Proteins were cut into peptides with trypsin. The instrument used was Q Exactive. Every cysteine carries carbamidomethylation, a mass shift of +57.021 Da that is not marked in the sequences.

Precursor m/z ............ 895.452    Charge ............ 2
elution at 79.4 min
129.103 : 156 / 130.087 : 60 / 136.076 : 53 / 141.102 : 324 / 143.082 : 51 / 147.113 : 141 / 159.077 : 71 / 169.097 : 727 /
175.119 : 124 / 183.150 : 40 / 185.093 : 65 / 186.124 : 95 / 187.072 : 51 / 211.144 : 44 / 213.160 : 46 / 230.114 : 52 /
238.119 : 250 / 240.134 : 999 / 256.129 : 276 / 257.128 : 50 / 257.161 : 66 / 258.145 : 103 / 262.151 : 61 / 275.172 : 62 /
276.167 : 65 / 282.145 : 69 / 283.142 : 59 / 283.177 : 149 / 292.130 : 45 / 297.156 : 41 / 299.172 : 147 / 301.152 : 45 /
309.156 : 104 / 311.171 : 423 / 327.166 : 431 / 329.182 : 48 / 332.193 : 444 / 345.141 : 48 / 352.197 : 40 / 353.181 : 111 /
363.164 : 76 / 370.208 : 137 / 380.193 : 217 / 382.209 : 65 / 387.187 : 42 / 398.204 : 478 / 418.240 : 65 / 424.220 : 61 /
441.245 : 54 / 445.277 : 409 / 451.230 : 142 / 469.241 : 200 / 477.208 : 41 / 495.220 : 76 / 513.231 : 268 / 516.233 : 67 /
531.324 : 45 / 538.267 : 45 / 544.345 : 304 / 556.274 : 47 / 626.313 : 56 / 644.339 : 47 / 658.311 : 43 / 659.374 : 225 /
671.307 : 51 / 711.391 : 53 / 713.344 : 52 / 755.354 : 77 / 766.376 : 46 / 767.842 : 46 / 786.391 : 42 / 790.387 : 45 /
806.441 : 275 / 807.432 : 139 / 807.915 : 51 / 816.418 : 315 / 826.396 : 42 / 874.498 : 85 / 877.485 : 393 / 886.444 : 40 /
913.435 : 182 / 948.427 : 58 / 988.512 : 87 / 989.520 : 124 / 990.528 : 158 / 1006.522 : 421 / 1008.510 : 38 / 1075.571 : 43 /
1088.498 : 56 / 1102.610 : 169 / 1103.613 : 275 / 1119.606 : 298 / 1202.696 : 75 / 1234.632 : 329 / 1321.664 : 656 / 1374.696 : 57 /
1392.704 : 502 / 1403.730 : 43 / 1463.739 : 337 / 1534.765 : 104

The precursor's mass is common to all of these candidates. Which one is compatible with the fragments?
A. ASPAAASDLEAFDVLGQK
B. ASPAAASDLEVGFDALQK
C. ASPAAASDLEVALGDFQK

A, namely ASPAAASDLEAFDVLGQK. How many b and y ions does each candidate match? 23 for A, 19 for B and 19 for C.

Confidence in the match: 0.99
Fragment matches: 129.103 [y_1-18] | 130.087 [y_1-17] | 141.102 [int PA-28] | 143.082 [int AA] | 147.113 [y_1] | 159.077 [b_2] | 169.097 [int PA] | 185.093 [int SP] | 213.160 [int VL] | 230.114 [int AAS] | 238.119 [b_3-18] | 240.134 [int PAA] | 256.129 [b_3] | 257.161 [y_2-18] | 258.145 [y_2-17] | 275.172 [y_2] | 299.172 [a_4] | 301.152 [int AAAS] | 309.156 [b_4-18] | 311.171 [int PAAA] | 327.166 [b_4] | 332.193 [y_3] | 345.141 [int AASD] | 370.208 [a_5] | 380.193 [b_5-18] | 387.187 [int ASDL] | 398.204 [b_5] | 441.245 [a_6] | 445.277 [y_4] | 451.230 [b_6-18] | 469.241 [b_6] | 513.231 [int PAAASD] | 538.267 [b_7-18] | 544.345 [y_5] | 556.274 [b_7] | 659.374 [y_6] | 766.376 [b_9-18] | 806.441 [y_7] | 816.418 [y_16^2] | 877.485 [y_8] | 886.444 [p-18^2] | 913.435 [b_10] | 988.512 [y_9-18] | 1006.522 [y_9] | 1119.606 [y_10] | 1234.632 [y_11] | 1321.664 [y_12] | 1374.696 [y_13-18] | 1392.704 [y_13] | 1463.739 [y_14] | 1534.765 [y_15]